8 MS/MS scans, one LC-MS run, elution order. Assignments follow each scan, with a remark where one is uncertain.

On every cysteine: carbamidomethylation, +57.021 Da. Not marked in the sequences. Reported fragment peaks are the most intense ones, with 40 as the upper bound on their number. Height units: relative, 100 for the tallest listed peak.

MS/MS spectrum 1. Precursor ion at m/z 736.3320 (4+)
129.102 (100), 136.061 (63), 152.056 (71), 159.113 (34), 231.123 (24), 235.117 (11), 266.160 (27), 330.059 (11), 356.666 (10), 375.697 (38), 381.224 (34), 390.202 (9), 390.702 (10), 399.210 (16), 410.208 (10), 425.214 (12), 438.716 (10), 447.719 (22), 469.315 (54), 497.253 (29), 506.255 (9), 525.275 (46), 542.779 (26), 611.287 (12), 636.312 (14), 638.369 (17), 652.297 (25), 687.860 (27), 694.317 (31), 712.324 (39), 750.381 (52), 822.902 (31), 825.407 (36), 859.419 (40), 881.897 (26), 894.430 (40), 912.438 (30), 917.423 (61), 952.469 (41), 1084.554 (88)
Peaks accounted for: 381.224 [y3 +PHK], 525.275 [y5 +GS], 750.381 [y7 +PQ], 375.697 [y7²⁺], 266.160 [b2 +KH], 712.324 [b6], 356.666 [b6²⁺], 825.407 [b7 +I], 912.438 [b8 +S], 506.255 [b9²⁺ +V], 652.297 [b18³⁺], 129.102 [y1-H2O], 636.312 [y6-NH3], 410.208 [y8-H3PO4²⁺], 1084.554 [y11-H3PO4], 542.779 [y11-H3PO4²⁺], 881.897 [y17-H3PO4²⁺], 917.423 [y18-H3PO4²⁺], 694.317 [b6-H2O], 894.430 [b8-H2O], 447.719 [b8-H2O²⁺], 497.253 [b9-H2O²⁺], 235.117 [internal-PH], 425.214 [internal-SSLH]
Top hit: KHTEDTISVASSLHSS[+79.9663]PPAS[+79.9663]PQGSPHK [70%]; alternatively KHTEDTISVASSLHS[+79.9663]SPPAS[+79.9663]PQGSPHK [15%]; alternatively KHTEDTISVASS[+79.9663]LHSSPPAS[+79.9663]PQGSPHK [5%]; alternatively KHTEDTISVAS[+79.9663]SLHSSPPAS[+79.9663]PQGSPHK [5%]
The fragments leave the site open.

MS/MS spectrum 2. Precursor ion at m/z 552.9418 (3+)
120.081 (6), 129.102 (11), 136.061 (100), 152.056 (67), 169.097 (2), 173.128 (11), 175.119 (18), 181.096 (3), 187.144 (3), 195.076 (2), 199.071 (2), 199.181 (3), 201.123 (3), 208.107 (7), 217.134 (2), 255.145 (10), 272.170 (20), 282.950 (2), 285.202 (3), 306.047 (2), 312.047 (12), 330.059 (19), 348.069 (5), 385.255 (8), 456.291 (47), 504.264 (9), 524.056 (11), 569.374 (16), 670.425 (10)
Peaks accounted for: 175.119 [y1 +R], 272.170 [y2 +P], 385.255 [y3 +L], 456.291 [y4 +A], 569.374 [y5 +L], 670.425 [y6 +T], 285.202 [b2 +RK], 255.145 [y2-NH3], 120.081 [imm. F]
Top hit: RKS[+79.9663]FDASDTLALPR [50%]; alternatively RKSFDAS[+79.9663]DTLALPR [45%]
The fragments leave the site open.

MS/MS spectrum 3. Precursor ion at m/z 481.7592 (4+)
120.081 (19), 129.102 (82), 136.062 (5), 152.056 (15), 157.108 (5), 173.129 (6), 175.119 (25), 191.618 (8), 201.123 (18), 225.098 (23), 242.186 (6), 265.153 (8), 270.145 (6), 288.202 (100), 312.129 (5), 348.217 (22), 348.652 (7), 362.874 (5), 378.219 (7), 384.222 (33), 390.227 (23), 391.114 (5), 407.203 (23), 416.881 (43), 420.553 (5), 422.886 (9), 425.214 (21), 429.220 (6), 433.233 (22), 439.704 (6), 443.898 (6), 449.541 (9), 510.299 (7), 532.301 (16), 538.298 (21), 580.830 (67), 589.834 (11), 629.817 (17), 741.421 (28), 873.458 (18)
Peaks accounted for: 175.119 [y1 +R], 288.202 [y2 +L], 741.421 [y6], 629.817 [y10²⁺], 225.098 [b2 +HS], 312.129 [b3 +S], 425.214 [b4 +I], 538.298 [b5 +L], 157.108 [y1-H2O], 532.301 [y9-H3PO4²⁺], 580.830 [y10-H3PO4²⁺], 407.203 [b4-H2O], 510.299 [a5], 173.129 [internal-SI-CO], 201.123 [internal-SI], 242.186 [internal-LK]
Top hit: HSSILKPPRS[+79.9663]PLQDLR [99%]
Bond coverage: 8 of 15; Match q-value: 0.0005; Stretches of unproven order: H1-S2, P7-S10, P11-D14

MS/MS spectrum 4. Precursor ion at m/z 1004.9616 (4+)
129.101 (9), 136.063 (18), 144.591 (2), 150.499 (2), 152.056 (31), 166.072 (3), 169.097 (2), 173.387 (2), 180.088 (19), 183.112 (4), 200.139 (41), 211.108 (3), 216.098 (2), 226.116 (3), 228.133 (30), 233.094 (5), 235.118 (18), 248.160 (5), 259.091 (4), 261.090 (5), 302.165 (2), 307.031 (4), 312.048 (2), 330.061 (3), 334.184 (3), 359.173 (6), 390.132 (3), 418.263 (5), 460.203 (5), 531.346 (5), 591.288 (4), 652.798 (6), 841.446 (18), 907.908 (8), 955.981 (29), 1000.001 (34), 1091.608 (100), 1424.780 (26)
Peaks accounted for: 248.160 [y2 +TK], 418.263 [y4 +GL], 531.346 [y5 +L], 1091.608 [y10], 1424.780 [y13 +PHV], 841.446 [y16²⁺ +GEA], 1000.001 [y19²⁺ +STE], 228.133 [b2 +NI], 359.173 [b3 +M], 129.101 [y1-H2O], 211.108 [b2-NH3], 652.798 [b11-H3PO4²⁺], 200.139 [a2], 169.097 [internal-AP], 216.098 [internal-QS], 233.094 [internal-MT], 235.118 [internal-PH], 259.091 [internal-EE], 261.090 [internal-EM], 334.184 [internal-PHV], 390.132 [internal-EME]
Top hit: NIMTQQKDS[+79.9663]FEMEEVQSTEGEAPHVPATYQLGLTK [55%]; alternatively NIMT[+79.9663]QQKDSFEMEEVQSTEGEAPHVPATYQLGLTK [30%]
The fragments leave the site open.

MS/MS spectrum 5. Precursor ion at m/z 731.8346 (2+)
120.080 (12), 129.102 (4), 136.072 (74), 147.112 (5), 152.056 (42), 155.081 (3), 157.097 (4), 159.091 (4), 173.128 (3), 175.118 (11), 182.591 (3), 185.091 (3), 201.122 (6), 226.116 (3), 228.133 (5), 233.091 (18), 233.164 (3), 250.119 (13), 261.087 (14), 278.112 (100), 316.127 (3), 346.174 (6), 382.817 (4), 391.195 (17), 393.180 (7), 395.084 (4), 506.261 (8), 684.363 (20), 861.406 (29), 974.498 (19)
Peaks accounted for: 147.112 [y1 +K], 393.180 [y3 +MD], 506.261 [y4 +I], 278.112 [b2 +YN], 391.195 [b3 +I], 129.102 [y1-H2O], 861.406 [y8-H3PO4], 974.498 [y9-H3PO4], 261.087 [b2-NH3], 250.119 [a2], 228.133 [internal-NI]
Top hit: YNILGT[+79.9663]NTIMDK [70%]; alternatively YNILGTNT[+79.9663]IMDK [30%]
The fragments leave the site open.

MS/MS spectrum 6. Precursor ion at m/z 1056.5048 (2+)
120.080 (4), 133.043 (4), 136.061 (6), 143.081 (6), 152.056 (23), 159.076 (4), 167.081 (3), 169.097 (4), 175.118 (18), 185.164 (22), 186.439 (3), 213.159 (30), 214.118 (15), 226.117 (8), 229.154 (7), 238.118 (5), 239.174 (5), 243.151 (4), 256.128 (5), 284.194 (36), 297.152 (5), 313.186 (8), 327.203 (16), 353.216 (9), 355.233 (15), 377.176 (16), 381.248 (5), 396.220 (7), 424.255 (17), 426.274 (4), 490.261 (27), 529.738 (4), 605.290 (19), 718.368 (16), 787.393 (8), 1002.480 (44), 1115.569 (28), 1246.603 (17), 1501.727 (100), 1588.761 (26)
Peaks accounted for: 175.118 [y1 +R], 377.176 [y3 +SD], 490.261 [y4 +L], 605.290 [y5 +D], 718.368 [y6 +L], 213.159 [b2 +LV], 284.194 [b3 +A], 355.233 [b4 +A], 426.274 [b5 +A], 787.393 [y7-H3PO4], 1002.480 [y9-H3PO4], 1115.569 [y10-H3PO4], 1246.603 [y11-H3PO4], 1501.727 [y14-H3PO4], 1588.761 [y15-H3PO4], 185.164 [a2], 143.081 [internal-AA], 159.076 [internal-AS], 214.118 [internal-AAA], 238.118 [internal-ASP-H2O], 256.128 [internal-ASP], 313.186 [internal-VAAA]
Top hit: LVAAASPSAMLSQS[+79.9663]LDLSDR [90%]; alternatively LVAAASPSAMLS[+79.9663]QSLDLSDR [10%]
The fragments leave the site open.
Bond coverage: 9 of 19; Stretches of unproven order: L1-V2, S6-S14, S18-D19

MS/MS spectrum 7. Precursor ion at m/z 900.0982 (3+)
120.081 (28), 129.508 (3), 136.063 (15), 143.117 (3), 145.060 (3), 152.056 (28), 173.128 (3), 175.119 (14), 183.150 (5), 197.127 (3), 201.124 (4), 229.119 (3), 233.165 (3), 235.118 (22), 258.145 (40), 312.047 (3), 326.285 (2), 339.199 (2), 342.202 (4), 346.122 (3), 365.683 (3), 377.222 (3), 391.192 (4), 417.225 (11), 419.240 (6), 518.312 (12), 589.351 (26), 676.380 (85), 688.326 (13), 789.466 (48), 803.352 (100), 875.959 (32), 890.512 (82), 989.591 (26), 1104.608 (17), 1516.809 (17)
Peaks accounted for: 175.119 [y1 +R], 419.240 [y3 +ML], 518.312 [y4 +V], 589.351 [y5 +A], 676.380 [y6 +S], 789.466 [y7 +I], 890.512 [y8 +T], 1104.608 [y10 +DV], 145.060 [b2 +SG], 258.145 [b3 +L], 1516.809 [y14-H3PO4], 875.959 [y16-H3PO4²⁺], 173.128 [internal-VT-CO], 201.124 [internal-VT], 235.118 [internal-PH], 346.122 [internal-TED], 120.081 [imm. F]
Top hit: SGLFTNTEPHS[+79.9663]ITEDVTISAVMLR [60%]; alternatively SGLFTNTEPHSIT[+79.9663]EDVTISAVMLR [35%]
The fragments leave the site open.

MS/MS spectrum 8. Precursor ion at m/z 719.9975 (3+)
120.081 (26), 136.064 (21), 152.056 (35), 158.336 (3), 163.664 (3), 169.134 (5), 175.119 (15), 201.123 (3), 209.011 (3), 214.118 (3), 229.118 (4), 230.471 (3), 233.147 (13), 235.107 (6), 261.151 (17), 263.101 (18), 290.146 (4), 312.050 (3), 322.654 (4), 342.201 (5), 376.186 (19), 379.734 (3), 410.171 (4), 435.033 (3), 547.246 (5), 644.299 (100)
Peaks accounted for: 175.119 [y1 +R], 290.146 [y2 +D], 547.246 [y4 +EQ], 644.299 [y5 +P], 322.654 [y5²⁺], 263.101 [b2 +FD], 376.186 [b3 +L], 235.107 [a2], 201.123 [internal-DL-CO], 229.118 [internal-DL], 342.201 [internal-DLL], 120.081 [imm. F]
Top hit: FDLLFIM[+15.9949]LDQM[+15.9949]DPEQDR [90%]
Bond coverage: 6 of 16; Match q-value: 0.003; Stretches of unproven order: F1-D2, L4-D12, E14-Q15

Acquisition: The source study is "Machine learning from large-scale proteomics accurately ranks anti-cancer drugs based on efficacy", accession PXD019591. The sample is from Homo sapiens. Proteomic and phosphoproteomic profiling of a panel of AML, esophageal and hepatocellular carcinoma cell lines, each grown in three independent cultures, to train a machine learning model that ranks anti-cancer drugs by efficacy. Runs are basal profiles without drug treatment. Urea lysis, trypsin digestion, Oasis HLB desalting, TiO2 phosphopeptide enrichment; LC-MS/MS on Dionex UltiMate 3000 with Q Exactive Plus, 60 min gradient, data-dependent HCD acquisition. Recorded for this sample: material: cancer cell line. Digestion was done with trypsin. Measured on Q Exactive Plus.